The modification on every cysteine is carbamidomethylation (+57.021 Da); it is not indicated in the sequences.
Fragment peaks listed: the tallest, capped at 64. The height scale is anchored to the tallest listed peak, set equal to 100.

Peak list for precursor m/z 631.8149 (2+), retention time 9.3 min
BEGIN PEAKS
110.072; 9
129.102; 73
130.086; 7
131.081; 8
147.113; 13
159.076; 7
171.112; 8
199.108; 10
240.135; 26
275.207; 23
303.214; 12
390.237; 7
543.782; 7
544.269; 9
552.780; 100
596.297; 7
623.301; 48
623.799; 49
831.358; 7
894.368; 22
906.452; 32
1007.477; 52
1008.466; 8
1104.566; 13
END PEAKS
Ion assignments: 147.113 (y1), 275.207 (y2), 390.237 (y3), 906.452 (y8), 1104.566 (y10), 552.780 (y10(2+)), 596.297 (y11(2+)), 159.076 (b2), 129.102 (y1-H2O), 130.086 (y1-NH3), 543.782 (y10-H2O(2+)), 544.269 (y10-NH3(2+)), 131.081 (a2), 623.301 (prec-NH3(2+)), 171.112 (int PT-CO), 199.108 (int PT), 623.799 (prec-NH3(2+)+i)
Proposed peptide: ASPTSSNIDDKK [99%]
PTMs: none | Elemental formula: C51H87N15O22 | Calculated mass: 1261.6150 Da | Intensity explained: 76% | Bond coverage: 6 of 11 | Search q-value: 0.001 | From protein: Ran-specific GTPase-activating protein (100120568, A0A7M7LUZ9) | Protein's organism: Nasonia vitripennis | Measured neutral mass: 1261.615 Da | Residues whose order the peaks leave open: P3-T4, S5-D9

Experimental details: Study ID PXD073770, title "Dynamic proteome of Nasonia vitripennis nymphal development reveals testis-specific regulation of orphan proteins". Origin (species): Nasonia vitripennis. The digesting enzyme was trypsin. For these measurements the instrument was Q Exactive HF.